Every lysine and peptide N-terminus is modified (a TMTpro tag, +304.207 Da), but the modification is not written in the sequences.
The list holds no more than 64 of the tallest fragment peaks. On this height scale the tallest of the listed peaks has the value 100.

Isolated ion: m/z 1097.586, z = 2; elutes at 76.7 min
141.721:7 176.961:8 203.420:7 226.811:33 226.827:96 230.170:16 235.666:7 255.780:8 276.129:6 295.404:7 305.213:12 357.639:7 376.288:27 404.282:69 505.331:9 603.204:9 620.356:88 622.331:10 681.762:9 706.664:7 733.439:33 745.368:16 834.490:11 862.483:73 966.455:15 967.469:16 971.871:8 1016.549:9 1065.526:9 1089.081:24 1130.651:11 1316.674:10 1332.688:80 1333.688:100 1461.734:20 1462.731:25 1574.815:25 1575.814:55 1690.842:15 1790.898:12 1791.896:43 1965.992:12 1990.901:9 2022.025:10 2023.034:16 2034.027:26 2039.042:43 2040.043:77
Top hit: VTDIEPGLVGGTEFSNVR [confident]
Formula: C90[13C]7H157N23[15N]2O32
Monoisotopic mass: 2193.1602 Da
Share of listed intensity explained: 52%
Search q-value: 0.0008
Observed mass: 2193.157 Da
Assignments:
141.721 7 ?
176.961 8 ?
203.420 7 ?
226.811 33 ?
226.827 96 ?
230.170 16 ?
235.666 7 ?
255.780 8 ?
276.129 6 ?
295.404 7 ?
305.213 12 intact tag
357.639 7 ?
376.288 27 a1
404.282 69 b1
505.331 9 b2
603.204 9 ?
620.356 88 b3
622.331 10 y5
681.762 9 ?
706.664 7 ?
733.439 33 b4
745.368 16 ?
834.490 11 a5
862.483 73 b5
966.455 15 y9
967.469 16 ?
971.871 8 ?
1016.549 9 b7
1065.526 9 y10
1089.081 24 p-NH3(2+)
1130.651 11 ?
1316.674 10 ?
1332.688 80 y13
1333.688 100 y13 iso1
1461.734 20 y14
1462.731 25 y14 iso1
1574.815 25 y15
1575.814 55 ?
1690.842 15 ?
1790.898 12 y17
1791.896 43 ?
1965.992 12 ?
1990.901 9 ?
2022.025 10 ?
2023.034 16 ?
2034.027 26 ?
2039.042 43 ?
2040.043 77 ?

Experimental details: The proteins were cleaved with trypsin. Instrument for these spectra: Orbitrap Fusion Lumos.